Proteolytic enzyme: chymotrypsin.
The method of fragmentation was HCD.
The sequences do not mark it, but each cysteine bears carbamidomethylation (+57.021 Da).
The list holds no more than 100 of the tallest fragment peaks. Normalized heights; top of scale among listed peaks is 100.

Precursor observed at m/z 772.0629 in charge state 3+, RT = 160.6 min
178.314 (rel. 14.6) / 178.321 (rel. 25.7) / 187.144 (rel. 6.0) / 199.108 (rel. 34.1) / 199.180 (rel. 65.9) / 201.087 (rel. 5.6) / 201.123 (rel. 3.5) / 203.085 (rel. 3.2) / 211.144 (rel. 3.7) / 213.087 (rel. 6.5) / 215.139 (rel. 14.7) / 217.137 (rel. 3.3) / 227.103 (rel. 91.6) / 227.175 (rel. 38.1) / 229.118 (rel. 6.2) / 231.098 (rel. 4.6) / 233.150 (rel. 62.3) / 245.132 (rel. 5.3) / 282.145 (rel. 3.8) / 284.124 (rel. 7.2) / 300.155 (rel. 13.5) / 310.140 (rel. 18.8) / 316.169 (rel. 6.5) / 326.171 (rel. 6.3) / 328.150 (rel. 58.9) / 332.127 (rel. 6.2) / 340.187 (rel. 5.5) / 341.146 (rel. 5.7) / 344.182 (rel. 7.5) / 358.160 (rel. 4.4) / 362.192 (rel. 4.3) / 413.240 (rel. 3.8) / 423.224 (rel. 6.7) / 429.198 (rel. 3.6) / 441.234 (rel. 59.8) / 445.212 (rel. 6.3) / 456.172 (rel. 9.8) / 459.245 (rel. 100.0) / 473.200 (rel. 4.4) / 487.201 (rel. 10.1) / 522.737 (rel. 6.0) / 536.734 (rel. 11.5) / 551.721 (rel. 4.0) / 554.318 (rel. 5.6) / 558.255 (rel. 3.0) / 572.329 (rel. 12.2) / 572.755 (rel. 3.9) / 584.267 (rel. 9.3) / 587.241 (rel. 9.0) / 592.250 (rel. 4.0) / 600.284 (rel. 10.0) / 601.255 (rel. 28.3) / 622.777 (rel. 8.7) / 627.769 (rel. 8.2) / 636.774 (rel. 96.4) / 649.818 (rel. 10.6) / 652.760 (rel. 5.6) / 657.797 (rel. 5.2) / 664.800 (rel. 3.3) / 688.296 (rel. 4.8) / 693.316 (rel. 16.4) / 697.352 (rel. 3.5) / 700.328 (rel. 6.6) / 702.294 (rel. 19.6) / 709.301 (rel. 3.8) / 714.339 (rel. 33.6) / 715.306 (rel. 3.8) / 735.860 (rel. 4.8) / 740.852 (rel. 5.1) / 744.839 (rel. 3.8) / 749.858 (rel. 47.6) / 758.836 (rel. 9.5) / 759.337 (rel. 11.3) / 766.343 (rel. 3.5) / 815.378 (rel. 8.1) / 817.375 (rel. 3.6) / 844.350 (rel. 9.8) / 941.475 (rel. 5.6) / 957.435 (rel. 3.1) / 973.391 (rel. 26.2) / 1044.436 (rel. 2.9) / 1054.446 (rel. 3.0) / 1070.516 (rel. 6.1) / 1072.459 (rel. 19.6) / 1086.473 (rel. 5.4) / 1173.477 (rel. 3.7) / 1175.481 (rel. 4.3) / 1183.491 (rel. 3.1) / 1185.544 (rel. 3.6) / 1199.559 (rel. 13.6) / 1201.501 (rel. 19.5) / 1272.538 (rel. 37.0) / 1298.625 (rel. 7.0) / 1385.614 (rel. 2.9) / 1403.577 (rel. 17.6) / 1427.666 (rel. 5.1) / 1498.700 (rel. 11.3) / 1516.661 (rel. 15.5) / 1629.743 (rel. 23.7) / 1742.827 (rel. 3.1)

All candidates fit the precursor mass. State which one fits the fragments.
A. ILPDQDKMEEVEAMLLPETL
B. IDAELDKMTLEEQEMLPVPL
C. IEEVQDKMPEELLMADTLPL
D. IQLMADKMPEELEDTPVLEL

A
Per candidate, the matched b and y ions number 18 for A, 3 for B, 5 for C and 0 for D.

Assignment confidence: 0.90
Fragment matches: 199.180 a2+, 215.139 y2-H2O+, 227.175 b2+, 233.150 y2+, 282.145 VEA-H2O internal, 300.155 VEA internal, 310.140 PET-H2O internal, 316.169 AML internal, 326.171 LPD internal, 328.150 PET internal, 332.127 EAM internal, 340.187 LPE internal, 341.146 PDQ internal, 344.182 y3-H2O+, 358.160 EEV internal, 362.192 y3+, 429.198 EVEA internal, 441.234 y4-H2O+, 445.212 EAML internal, 456.172 PDQD internal, 459.245 y4+, 487.201 EEVE internal, 554.318 y5-H2O+, 572.329 y5+, 584.267 PDQDK internal, 600.284 b10++, 649.818 b11++, 714.339 b12++, 715.306 PDQDKM internal, 740.852 b13-H2O++, 749.858 b13++, 815.378 b14++, 941.475 b8+, 1070.516 b9+, 1199.559 b10+, 1298.625 b11+, 1427.666 b12+, 1498.700 b13+, 1629.743 b14+, 1742.827 b15+